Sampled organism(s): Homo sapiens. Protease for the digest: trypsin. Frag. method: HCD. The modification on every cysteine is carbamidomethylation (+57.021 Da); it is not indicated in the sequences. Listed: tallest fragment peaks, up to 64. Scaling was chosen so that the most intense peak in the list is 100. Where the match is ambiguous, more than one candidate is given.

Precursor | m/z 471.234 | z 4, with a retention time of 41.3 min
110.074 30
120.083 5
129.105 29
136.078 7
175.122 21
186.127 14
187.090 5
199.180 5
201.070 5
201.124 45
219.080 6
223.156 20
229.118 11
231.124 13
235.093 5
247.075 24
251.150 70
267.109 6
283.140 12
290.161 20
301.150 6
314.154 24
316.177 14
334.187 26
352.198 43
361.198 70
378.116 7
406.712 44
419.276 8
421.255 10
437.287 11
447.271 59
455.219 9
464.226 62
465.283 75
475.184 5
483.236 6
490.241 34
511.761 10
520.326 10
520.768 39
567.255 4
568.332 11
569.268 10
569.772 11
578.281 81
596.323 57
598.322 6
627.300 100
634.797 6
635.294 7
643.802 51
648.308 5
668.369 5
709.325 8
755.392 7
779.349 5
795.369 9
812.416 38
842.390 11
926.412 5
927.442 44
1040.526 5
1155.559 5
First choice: HLTIMMDIDGKHEWR (prob. 99%)
Modified residues: none
Chemical formula: C82H128N24O23S2
Theoretical neutral mass: 1880.9026 Da
Bond coverage: 13 of 14
Organism: Homo sapiens
Measured neutral mass: 1880.907 Da
Order not shown by the fragments: H1-L2
Identified fragments: y1 +R at 175.12, y2 +W at 361.20, y3 +E at 490.24, y4 +H at 627.30, y4^2+ at 314.15, y5 +K at 755.39, y6 +G at 812.42, y6^2+ at 406.71, y7 +D at 927.44, y7^2+ at 464.23, y8 +I at 1040.53, y8^2+ at 520.77, y9 +D at 1155.56, y9^2+ at 578.28, y10^2+ +M at 643.80, y11^2+ +M at 709.33, b2 +HL at 251.15, b3 +T at 352.20, b4 +I at 465.28, b5 +M at 596.32, b7 +MD at 842.39, y7-H2O^2+ at 455.22, y8-H2O^2+ at 511.76, y9-NH3^2+ at 569.77, y10-H2O^2+ at 634.80, y10-NH3^2+ at 635.29, b3-H2O at 334.19, b4-H2O at 447.27, a2 at 223.16, a4 at 437.29, a5 at 568.33, DI-CO internal at 201.12, MD-CO internal at 219.08, DI internal at 229.12, MD internal at 247.08, HE internal at 267.11, DGK internal at 301.15, MMD internal at 378.12, MDID internal at 475.18, H immonium at 110.07